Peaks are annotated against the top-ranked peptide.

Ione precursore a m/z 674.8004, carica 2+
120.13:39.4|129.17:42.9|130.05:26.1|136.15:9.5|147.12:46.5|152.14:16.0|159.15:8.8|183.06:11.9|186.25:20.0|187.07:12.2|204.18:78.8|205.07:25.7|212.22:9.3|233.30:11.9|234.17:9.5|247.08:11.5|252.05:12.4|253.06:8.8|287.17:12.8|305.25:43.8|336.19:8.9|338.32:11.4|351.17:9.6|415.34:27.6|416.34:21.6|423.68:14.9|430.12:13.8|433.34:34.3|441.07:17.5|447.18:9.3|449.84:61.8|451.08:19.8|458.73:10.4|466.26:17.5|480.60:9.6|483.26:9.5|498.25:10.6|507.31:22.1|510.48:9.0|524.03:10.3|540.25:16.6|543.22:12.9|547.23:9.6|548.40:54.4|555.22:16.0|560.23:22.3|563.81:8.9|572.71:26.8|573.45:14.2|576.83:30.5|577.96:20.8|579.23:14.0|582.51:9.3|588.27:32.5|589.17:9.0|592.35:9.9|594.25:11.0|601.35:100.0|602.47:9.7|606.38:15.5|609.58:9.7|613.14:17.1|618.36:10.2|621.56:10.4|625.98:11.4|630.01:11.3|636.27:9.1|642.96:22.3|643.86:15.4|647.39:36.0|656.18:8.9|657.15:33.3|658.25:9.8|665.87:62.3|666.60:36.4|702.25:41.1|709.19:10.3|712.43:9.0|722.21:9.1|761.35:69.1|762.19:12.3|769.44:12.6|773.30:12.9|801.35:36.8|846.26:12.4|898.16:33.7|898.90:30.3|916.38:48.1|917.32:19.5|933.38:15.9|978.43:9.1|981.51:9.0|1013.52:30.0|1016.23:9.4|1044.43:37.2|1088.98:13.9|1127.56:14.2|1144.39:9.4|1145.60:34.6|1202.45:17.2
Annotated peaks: 601.35 -> y11^2+, 204.18 -> y2, 761.35 -> y7, 665.87 -> precursor-H2O^2+, 449.84 -> y8^2+, 548.40 -> y5, 916.38 -> b8, 147.12 -> y1, 305.25 -> y3, 129.17 -> y1-H2O, 702.25 -> b6, 1044.43 -> b9, 801.35 -> b7, 647.39 -> y6, 1145.60 -> b10, 433.34 -> y4, 588.27 -> b5, 1013.52 -> y9, 560.23 -> a5, 507.31 -> y9^2+, 917.32 -> b8 isotope, 1202.45 -> b11, 1127.56 -> y10-NH3 or b10-H2O, 287.17 -> y3-H2O, 762.19 -> y7 isotope, 589.17 -> b5 isotope, 336.19 -> b3
Matches:
* FGMDHNVDQTGK (99%)
Modifications: none
Chemical formula: C56H85N17O20S
Calculated monoisotopic mass: 1347.5877 Da
Mass error: -1.1 ppm
Bonds covered: 10 of 11
Protein: R3H domain-containing protein 2 (R3HDM2, Q9Y2K5)
Species: Homo sapiens
Observed mass: 1347.586 Da
Specificity: one end was not made by the enzyme
Stretches of unproven order: G2-M3

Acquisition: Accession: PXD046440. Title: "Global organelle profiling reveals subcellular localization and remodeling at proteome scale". Organisms in this study: Homo sapiens and Human coronavirus OC43. Experimental condition: strain: HEK293; material: cells. Enzyme used for proteolysis: trypsin. Mass spectrometer Orbitrap Fusion Lumos, fragmentation HCD. MS2 resolution: low (0.5 m/z tolerance).